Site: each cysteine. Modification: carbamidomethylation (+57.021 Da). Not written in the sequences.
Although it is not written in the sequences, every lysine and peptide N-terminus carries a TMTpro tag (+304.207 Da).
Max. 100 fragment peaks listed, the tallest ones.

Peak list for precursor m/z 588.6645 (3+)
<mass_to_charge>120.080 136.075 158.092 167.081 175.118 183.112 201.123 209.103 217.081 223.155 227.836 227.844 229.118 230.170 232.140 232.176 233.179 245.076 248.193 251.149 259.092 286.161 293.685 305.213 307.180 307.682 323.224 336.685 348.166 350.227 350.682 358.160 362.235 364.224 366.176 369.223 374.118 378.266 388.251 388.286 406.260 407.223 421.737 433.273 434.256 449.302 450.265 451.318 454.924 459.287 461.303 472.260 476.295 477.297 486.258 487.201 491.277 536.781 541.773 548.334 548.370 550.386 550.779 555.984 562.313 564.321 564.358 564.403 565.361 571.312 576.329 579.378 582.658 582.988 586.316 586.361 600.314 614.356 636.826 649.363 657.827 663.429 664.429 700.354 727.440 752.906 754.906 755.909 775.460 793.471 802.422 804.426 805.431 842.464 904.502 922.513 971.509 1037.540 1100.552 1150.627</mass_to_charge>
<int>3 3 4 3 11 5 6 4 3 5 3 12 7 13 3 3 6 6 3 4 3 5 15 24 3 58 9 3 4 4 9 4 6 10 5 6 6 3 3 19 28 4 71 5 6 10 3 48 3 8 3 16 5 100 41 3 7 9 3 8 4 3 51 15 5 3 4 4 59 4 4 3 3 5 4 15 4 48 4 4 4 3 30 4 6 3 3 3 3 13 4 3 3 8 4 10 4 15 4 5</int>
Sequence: TAHLDEEVNK - 99%
Monoisotopic mass: 1762.9711 Da | Share of listed intensity explained: 71% | Cleavages seen: 9 of 9 | From protein: C-1-tetrahydrofolate synthase, cytoplasmic (MTHFD1, P11586) | Taxon: Homo sapiens | Measured neutral mass: 1762.972 Da
Fragment assignments: 451.318 y1 +K | 565.361 y2 +N | 664.429 y3 +V | 793.471 y4 +E | 922.513 y5 +E | 1037.540 y6 +D | 1150.627 y7 +L | 406.260 b1 +T | 477.297 b2 +A | 614.356 b3 +H | 307.682 b3^2 | 727.440 b4 +L | 364.224 b4^2 | 842.464 b5 +D | 421.737 b5^2 | 971.509 b6 +E | 486.258 b6^2 | 1100.552 b7 +E | 550.779 b7^2 | 600.314 b8^2 +V | 548.334 y2-NH3 | 775.460 y4-H2O | 904.502 y5-H2O | 459.287 b2-H2O | 541.773 b7-H2O^2 | 378.266 a1 | 449.302 a2 | 586.361 a3 | 582.658 prec-H2O^3 | 582.988 prec-NH3^3 | 201.123 internal LD-CO | 209.103 internal AH | 217.081 internal DE-CO | 223.155 internal HL-CO | 229.118 internal LD | 245.076 internal DE | 251.149 internal HL | 259.092 internal EE | 358.160 internal LDE | 366.176 internal HLD | 374.118 internal DEE | 487.201 internal LDEE | 305.213 whole tag

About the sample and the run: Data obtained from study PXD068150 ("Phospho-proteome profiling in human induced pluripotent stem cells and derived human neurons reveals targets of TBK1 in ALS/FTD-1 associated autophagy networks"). organism=Homo sapiens. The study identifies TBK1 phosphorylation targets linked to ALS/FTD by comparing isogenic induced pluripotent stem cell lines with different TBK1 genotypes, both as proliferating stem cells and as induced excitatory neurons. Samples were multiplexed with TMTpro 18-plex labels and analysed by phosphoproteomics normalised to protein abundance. Sample conditions: method: TMTpro 18-plex, Orbitrap HCD MS2. The protease here was trypsin. Ion dissociation was performed by HCD.